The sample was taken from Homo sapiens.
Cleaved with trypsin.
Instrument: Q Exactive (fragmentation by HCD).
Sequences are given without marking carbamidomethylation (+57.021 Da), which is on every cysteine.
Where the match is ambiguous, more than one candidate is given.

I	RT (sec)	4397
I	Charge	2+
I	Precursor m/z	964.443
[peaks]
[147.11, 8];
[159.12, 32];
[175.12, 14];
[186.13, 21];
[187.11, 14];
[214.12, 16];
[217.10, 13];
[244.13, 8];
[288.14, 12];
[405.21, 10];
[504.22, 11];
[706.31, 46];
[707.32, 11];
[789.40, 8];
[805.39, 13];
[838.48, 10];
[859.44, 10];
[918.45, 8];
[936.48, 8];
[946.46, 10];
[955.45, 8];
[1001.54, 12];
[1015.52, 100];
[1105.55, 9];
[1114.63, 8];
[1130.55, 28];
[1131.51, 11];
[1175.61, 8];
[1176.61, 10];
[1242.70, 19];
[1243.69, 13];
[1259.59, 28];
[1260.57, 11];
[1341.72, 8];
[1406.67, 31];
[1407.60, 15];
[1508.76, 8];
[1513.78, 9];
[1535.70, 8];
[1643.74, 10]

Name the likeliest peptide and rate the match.
- FSASEFEDPLVGEDTER (prob. 99%)

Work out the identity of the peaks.
1015.52: y9, 706.31: y6, 1406.67: y12, 1259.59: y11, 1130.55: y10, 175.12: y1, 805.39: y7, 217.10: b2-H2O, 288.14: b3-H2O, 504.22: b5-H2O, 405.21: y3, 918.45: y8, 955.45: precursor-H2O^2, 1535.70: y13